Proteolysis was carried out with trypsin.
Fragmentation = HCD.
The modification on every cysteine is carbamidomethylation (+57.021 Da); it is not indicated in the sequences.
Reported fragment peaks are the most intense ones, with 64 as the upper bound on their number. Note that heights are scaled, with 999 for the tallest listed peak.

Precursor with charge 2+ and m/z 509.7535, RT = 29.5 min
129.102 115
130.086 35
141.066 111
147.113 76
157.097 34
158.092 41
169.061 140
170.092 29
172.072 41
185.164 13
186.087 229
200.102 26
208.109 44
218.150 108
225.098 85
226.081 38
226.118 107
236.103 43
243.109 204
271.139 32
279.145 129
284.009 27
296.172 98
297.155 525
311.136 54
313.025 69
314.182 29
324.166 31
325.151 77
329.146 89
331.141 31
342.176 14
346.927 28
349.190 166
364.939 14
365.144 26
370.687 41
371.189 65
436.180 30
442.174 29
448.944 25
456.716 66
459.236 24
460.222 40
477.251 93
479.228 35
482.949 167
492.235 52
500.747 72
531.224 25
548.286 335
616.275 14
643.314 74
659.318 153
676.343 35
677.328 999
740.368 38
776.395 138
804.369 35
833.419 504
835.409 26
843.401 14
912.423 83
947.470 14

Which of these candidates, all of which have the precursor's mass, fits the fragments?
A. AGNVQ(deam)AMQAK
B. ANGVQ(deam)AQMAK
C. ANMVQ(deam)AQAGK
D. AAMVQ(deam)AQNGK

B fits best. b and y ions matched to peaks: 9 for A, 12 for B, 5 for C and 2 for D.

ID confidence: 99%
Matched peaks: {"y1-H2O": 129.102, "y1-NH3": 130.086, "y1": 147.113, "int(GV)": 157.097, "a2": 158.092, "b2-NH3": 169.061, "int(NG)": 172.072, "b2": 186.087, "int(AQ)": 200.102, "y2": 218.150, "b3-H2O": 225.098, "b3-NH3": 226.081, "b3": 243.109, "int(NGV)": 271.139, "a4": 314.182, "b4-H2O": 324.166, "b4-NH3": 325.151, "int(Q(deam)AQ)": 329.146, "int(AQM)": 331.141, "b4": 342.176, "y3": 349.190, "y4-H2O": 459.236, "y4-NH3": 460.222, "y4": 477.251, "precursor-H2O++": 500.747, "y5": 548.286, "y6": 677.328, "y7": 776.395, "y8": 833.419, "y9": 947.470}